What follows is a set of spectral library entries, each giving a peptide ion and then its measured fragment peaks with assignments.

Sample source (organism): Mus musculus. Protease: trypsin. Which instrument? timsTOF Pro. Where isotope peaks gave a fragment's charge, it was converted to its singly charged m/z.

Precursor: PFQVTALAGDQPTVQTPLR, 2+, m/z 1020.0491
267.08;85 302.11;120 312.17;116 326.14;136 341.18;132 353.18;115
373.19;411[b3] 379.19;114 385.25;214 393.15;107 393.21;131 397.20;132
402.23;108 424.14;114 435.18;132 444.26;233[a4] 458.26;143 462.20;113
470.20;127 472.25;293[b4] 474.23;203 486.30;238[y4] 496.23;164 543.78;131
547.28;119 556.28;204[b5-17] 559.25;120 573.30;393[b5] 581.28;165 591.29;322
601.30;128 614.27;175 614.36;228[y5] 624.34;170[internal-PTVQTP] 626.32;97[b6-18] 628.33;206
644.34;200[b6] 673.42;102 682.40;103 694.38;149 705.34;107 708.26;133
729.40;126 739.41;165[b7-18] 742.40;109 751.38;112 756.35;253 757.43;153[b7]
765.38;115 807.42;107 814.46;159[y7] 816.37;103 824.43;106 828.46;295[b8]
828.89;132 839.37;210 857.39;111 864.42;109 870.93;107 873.73;191
885.49;169[b9] 911.52;794[y8] 927.46;190 929.39;111 935.93;106 936.94;112
937.46;119 947.96;123 951.32;110 951.47;391 989.44;132 997.44;158
1014.04;135 1021.97;103 1022.51;299 1037.42;110 1039.58;123[y9] 1081.46;84
1085.47;122 1090.53;123 1092.53;127 1107.55;98 1115.54;84 1119.07;92
1140.42;131 1185.60;97 1186.58;105 1211.63;672[y11] 1240.63;124 1250.52;115
1282.68;242[y12] 1313.65;178 1315.62;99 1389.71;107 1395.75;158[y13] 1421.65;123
1449.77;84[y14-17] 2003.98;157 2023.96;369 2039.09;999[precursor]
Reliability: 0.99

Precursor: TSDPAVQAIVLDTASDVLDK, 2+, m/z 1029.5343
247.07;61 284.15;79 313.19;78[internal-QAI] 358.16;76 377.21;118 380.19;86
403.17;74 414.23;65 414.26;63 426.70;92 432.25;71 439.33;59
468.27;92 470.22;64 472.20;468[b5] 474.28;92[y4] 511.28;66 513.29;70
520.29;64 524.19;64 540.20;79 543.28;284 567.35;88 571.27;999[b6]
580.33;73 581.35;69 582.28;71 588.83;94 591.35;69 618.65;104
637.29;110 658.25;64 659.28;81 670.37;63 672.55;106 675.35;80
679.41;70 682.33;100 688.28;60 699.33;406[b7] 747.40;115[y7] 749.88;61
752.35;110[b8-18] 770.37;740[b8] 777.40;67 809.22;77 815.45;116 848.41;110
855.46;85[a9] 870.47;72 875.43;98 875.69;131 877.99;173[y17^2] 878.48;221
883.45;160[b9] 884.46;238 902.64;105 930.88;95 934.47;78 936.49;70
963.46;206[y9] 982.51;90[b10] 983.55;137 986.52;68 987.29;99 999.02;83
1005.03;83 1031.16;77 1049.28;74 1052.50;61 1067.54;73 1076.54;308[y10]
1093.36;84 1124.07;111 1131.21;106 1144.38;90 1175.62;149[y11] 1176.60;126
1178.25;63 1185.08;62 1188.00;81 1188.38;69 1194.63;108 1215.95;118
1229.93;99 1238.04;84 1239.58;79 1266.55;71 1279.65;67 1288.71;62[y12]
1290.09;74 1291.00;64 1359.73;172[y13] 1361.78;150 1389.39;66 1414.45;104
1442.72;104 1458.93;62 1462.72;70 2059.99;147
Reliability: 0.99

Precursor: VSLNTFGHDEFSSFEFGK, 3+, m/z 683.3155
224.14;13 247.13;11 256.18;10 282.18;19[b3-18] 349.14;11 351.20;53[y3]
397.19;13 398.20;20 414.23;30[b4] 415.72;12 455.26;15 474.72;17[y8^2]
480.24;16[y4] 481.25;16 489.20;13 497.28;12[b5-18] 508.72;16 512.22;15
529.19;14 535.29;24 550.78;12 558.25;12 572.30;15 580.79;15
586.22;15 615.95;24 620.99;16 627.31;53[y5] 640.63;16 653.29;31
657.95;16 670.77;19 672.27;15 698.78;19 714.35;88[y6] 726.80;15
740.34;11 756.41;14 757.36;22 768.82;20 789.39;12 800.34;12
801.38;159[y7] 809.85;13 817.86;123[y14^2] 819.35;13 841.26;16 849.35;30
857.85;17 876.90;31 880.37;15 881.35;11 923.40;13 930.48;12
931.19;12 948.45;40[y8] 949.44;25 954.44;27[b9-17] 962.94;12 967.93;23
976.35;12 979.94;16 1001.42;11 1046.40;21 1060.47;21[y9-17] 1082.50;20[b10-18]
1101.51;20 1146.48;10 1148.50;13 1154.57;12 1192.50;46[y10] 1288.54;10
1329.58;56[y11] 1386.59;94[y12] 1386.61;22 1515.64;15[y13-18] 1533.66;146[y13] 1616.71;27[y14-18]
1635.72;130 1731.72;192[y15-17] 1748.75;684[y15] 1843.81;73[y16-18] 1846.83;34 1861.83;24
1861.84;642[y16] 1914.85;29 1931.85;157[y17-17] 1948.86;999[y17] 2030.92;79 2033.93;46
2047.95;118[precursor] 2051.95;37
Reliability: 0.99